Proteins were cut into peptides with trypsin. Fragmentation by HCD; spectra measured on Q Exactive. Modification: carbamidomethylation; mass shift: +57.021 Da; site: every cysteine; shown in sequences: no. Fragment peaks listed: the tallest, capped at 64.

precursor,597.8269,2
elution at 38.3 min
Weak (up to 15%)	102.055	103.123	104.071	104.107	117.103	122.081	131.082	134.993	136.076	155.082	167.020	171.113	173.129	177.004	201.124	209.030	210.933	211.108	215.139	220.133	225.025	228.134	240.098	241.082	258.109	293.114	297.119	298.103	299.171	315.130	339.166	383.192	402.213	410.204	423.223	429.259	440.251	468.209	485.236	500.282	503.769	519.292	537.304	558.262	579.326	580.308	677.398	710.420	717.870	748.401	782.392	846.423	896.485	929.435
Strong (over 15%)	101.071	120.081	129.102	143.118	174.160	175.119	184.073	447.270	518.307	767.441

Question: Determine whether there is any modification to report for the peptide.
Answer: No, there is none to report.

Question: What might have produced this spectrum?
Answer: GLQEGIPPLDR
Confidence: near certain
Lower-ranked matches: none found

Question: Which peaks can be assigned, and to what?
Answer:
immonium Q: 101.071
immonium E: 102.055
a2: 143.118
b2: 171.113
y1: 175.119
internal QEG-H2O: 297.119
b3: 299.171
internal QEG: 315.130
b4-H2O: 410.204
internal PPLD: 423.223
b5-NH3: 468.209
b5: 485.236
y4: 500.282
y9-H2O 2+: 503.769
y5-H2O: 579.326
b6-H2O: 580.308
y6: 710.420
y7: 767.441
y8: 896.485

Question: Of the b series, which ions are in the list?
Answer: b2, b3 and b5.

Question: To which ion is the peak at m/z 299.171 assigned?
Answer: m/z 299.171 is assigned as b3, that is, the first 3 residues (GLQ), charge 1+.